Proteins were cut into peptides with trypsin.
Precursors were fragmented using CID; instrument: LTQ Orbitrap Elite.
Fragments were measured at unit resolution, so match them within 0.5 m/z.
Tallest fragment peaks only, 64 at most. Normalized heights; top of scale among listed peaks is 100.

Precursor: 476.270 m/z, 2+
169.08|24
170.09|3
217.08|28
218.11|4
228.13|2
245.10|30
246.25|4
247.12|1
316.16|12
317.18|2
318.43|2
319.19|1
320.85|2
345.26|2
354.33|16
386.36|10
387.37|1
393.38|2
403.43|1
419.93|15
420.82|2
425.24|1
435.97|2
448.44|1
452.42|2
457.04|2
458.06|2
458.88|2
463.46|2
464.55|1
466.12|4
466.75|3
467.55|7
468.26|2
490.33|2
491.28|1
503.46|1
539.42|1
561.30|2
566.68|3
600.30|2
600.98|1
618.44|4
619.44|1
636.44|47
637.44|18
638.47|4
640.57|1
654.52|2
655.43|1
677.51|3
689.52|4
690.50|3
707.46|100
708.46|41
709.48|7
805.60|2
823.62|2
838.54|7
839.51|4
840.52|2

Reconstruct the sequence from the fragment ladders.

The precursor ion at m/z 476.270 carries charge 2+, so its neutral mass is 950.525 Da.

y series | from C-terminus | start H2O + H+ (19.018):
y ion 636.44: +617.42 = a gap, not read here
y ion 707.46: +71.02 = A
y ion 838.54: +131.08 = M
Last y ion to MH+: 112.99 = L/I

b series (read from the N-terminus; start 1.007, a proton):
b2 245.10: +244.09 = a gap that could be D + E, or F + P, or L/I + M, or M(+15.99) + P
b3 316.16: +71.06 = A
b ion 677.51: +361.35 = a gap, not read here
MH+ minus water minus the last b ion: 256.01 = tentatively K/Q + K/Q

That gives LMA[361.35 Da][256.01 Da]; these steps do not settle the rest. Leu and Ile weigh the same, so both are written L.

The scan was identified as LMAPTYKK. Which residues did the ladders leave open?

361.35 = PTY (calculated 361.164)
256.01 = KK (calculated 256.190)
Its calculated mass is 950.526 Da, and the precursor gives 950.525.

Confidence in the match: 99%
Identified fragments: 217.08 = a2 | 245.10 = b2 | 316.16 = b3 | 354.33 = y6(2+) | 419.93 = y7(2+) | 467.55 = p-H2O(2+) | 618.44 = y5-H2O | 636.44 = y5 | 637.44 = y5 M+1 | 677.51 = b6 | 689.52 = y6-H2O | 707.46 = y6 | 708.46 = y6 M+1 | 838.54 = y7 | 839.51 = y7 M+1